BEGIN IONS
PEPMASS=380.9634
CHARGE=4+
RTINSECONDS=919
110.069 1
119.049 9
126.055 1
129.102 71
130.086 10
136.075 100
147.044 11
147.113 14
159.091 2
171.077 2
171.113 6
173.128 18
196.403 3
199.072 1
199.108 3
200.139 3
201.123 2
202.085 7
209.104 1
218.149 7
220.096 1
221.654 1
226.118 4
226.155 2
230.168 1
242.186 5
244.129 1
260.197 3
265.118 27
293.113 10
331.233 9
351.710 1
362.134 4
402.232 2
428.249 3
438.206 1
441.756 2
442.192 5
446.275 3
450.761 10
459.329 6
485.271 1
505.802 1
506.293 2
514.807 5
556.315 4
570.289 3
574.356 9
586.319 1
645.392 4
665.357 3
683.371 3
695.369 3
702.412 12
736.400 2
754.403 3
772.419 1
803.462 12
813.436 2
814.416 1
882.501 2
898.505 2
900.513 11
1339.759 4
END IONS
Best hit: YESLKPTGADKLAK
How sure: 0.99
Other possibilities: none in contention
Calculated mass: 1519.8246 Da; Share of listed intensity explained: 80%; Source protein: Uncharacterized protein (SMACR_08204, A0A8S8ZES2); Residues: 101-114
Annotation: 129.102 (y1-H2O+); 130.086 (y1-NH3+); 136.075 (immonium Y); 147.113 (y1+); 171.113 (int(PT-CO)); 199.108 (int(PT)); 200.139 (y2-H2O+); 201.123 (y2-NH3+); 218.149 (y2+); 221.654 (y4-NH3++); 226.155 (int(KP)); 230.168 (y4++); 242.186 (int(LK)); 244.129 (int(DK)); 265.118 (a2+); 293.113 (b2+); 331.233 (y3+); 351.710 (y7++); 362.134 (b3-H2O+); 402.232 (y8++); 428.249 (int(ADKL)); 441.756 (y9-H2O++); 442.192 (int(PTGAD)); 450.761 (y9++); 459.329 (y4+); 505.802 (y10-H2O++); 506.293 (y10-NH3++); 514.807 (y10++); 570.289 (int(PTGADK)); 574.356 (y5+); 645.392 (y6+); 702.412 (y7+); 803.462 (y8+); 882.501 (y9-H2O+); 900.513 (y9+); 1339.759 (y13-H2O+)

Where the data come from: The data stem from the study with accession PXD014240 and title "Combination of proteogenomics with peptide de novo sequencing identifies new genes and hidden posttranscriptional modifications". Sample source (organism): Sordaria macrospora. Experimental condition: strain: R19027 (wild type); genotype: wild type; genome: PRJNA391581; material: mycelium; time: 7 days; medium: BMM liquid medium; method: trypsin digestion, pH 8. Proteins were subjected to digestion with trypsin.